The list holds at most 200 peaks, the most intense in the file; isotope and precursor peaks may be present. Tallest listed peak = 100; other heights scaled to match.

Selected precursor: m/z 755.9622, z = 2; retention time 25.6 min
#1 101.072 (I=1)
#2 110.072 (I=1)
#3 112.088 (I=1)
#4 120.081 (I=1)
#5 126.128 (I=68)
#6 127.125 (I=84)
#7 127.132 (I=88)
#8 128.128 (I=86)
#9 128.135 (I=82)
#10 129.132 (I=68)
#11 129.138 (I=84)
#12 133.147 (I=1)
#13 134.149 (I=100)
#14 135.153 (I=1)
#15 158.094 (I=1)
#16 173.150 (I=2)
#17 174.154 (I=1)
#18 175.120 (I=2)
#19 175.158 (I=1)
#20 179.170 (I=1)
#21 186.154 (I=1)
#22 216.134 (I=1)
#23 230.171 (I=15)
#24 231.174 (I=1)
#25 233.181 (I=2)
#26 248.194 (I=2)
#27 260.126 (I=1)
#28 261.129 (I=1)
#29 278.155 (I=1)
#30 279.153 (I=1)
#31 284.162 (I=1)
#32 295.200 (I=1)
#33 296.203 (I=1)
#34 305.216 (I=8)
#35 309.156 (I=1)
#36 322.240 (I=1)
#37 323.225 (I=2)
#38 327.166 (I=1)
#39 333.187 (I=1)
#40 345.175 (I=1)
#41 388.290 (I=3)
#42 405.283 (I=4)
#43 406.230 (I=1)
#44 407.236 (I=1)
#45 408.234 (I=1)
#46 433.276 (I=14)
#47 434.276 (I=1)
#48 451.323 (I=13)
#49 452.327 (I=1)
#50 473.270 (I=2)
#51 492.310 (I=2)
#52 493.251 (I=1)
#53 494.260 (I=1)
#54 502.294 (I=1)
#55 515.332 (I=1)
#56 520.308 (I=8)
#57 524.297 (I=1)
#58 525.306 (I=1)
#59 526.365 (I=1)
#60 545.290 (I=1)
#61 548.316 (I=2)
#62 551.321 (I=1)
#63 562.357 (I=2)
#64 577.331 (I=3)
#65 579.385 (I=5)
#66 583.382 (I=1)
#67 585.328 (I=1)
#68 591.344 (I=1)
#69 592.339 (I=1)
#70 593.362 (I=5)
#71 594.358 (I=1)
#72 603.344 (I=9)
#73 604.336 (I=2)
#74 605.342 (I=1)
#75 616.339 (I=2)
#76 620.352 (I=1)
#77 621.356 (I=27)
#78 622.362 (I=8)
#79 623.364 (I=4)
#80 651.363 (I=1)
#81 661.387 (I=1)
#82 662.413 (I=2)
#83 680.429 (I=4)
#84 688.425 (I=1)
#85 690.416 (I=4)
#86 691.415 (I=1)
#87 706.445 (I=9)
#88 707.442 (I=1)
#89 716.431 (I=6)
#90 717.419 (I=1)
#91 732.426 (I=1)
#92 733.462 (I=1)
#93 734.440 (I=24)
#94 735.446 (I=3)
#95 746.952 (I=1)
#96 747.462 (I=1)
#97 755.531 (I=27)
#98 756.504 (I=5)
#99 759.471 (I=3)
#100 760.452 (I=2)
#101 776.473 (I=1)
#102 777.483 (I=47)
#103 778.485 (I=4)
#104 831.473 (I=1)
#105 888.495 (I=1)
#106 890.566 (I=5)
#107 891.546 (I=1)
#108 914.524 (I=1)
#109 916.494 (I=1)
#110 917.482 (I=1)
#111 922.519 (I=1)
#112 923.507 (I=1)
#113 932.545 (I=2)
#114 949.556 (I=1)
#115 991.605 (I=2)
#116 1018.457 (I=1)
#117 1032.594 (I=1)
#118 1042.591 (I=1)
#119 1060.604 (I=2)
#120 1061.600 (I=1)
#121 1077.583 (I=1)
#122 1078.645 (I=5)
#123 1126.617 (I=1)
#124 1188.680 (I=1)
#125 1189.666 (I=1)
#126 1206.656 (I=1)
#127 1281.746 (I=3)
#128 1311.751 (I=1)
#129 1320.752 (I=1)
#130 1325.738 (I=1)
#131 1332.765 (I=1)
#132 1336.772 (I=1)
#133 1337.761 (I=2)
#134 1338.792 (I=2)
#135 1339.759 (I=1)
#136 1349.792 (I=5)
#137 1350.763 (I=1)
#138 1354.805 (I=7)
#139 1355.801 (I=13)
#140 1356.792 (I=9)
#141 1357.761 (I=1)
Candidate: [+304.2071]-QSTLPTQK[+304.2071]
Estimated probability: 0.99
Molecular formula: C54[13C]14H117N13[15N]4O20; Calculated monoisotopic mass: 1509.9012 Da; Precursor error: +5.7 ppm; Matched intensity: 85%; Backbone bonds with an ion: 7 of 7; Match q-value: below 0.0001; Protein match: Connector enhancer of kinase suppressor of ras 2 (Cnksr2, Q80YA9); Residues whose order the peaks leave open: none
What each peak is:
m/z 101.072: imm(Q)
m/z 126.128: reporter ion
m/z 127.125: reporter ion
m/z 127.132: reporter ion
m/z 128.128: reporter ion
m/z 128.135: reporter ion
m/z 129.132: reporter ion
m/z 129.138: reporter ion
m/z 133.147: reporter ion
m/z 134.149: reporter ion
m/z 135.153: reporter ion
m/z 305.216: whole tag
m/z 309.156: int PTQ-H2O
m/z 327.166: int PTQ
m/z 405.283: a1
m/z 433.276: b1
m/z 434.276: b1 M+1
m/z 451.323: y1
m/z 452.327: y1 M+1
m/z 492.310: a2
m/z 502.294: b2-H2O
m/z 520.308: b2
m/z 562.357: y2-NH3
m/z 579.385: y2
m/z 593.362: a3
m/z 603.344: b3-H2O
m/z 604.336: b3-NH3
m/z 605.342: b3-NH3 M+1
m/z 621.356: b3
m/z 622.362: b3 M+1
m/z 623.364: b3 M+2
m/z 662.413: y3-H2O
m/z 680.429: y3
m/z 706.445: a4
m/z 716.431: b4-H2O
m/z 717.419: b4-NH3
m/z 734.440: b4
m/z 735.446: b4 M+1
m/z 746.952: precursor-H2O²⁺
m/z 759.471: y4-H2O
m/z 760.452: y4-NH3
m/z 777.483: y4
m/z 778.485: y4 M+1
m/z 890.566: y5
m/z 914.524: b6-H2O
m/z 932.545: b6
m/z 991.605: y6
m/z 1042.591: b7-H2O
m/z 1060.604: b7
m/z 1061.600: b7 M+1
m/z 1078.645: y7

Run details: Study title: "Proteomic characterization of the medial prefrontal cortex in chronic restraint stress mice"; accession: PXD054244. The sample was taken from Mus musculus. For digestion, trypsin was used. Acquisition instrument: Orbitrap Fusion Lumos.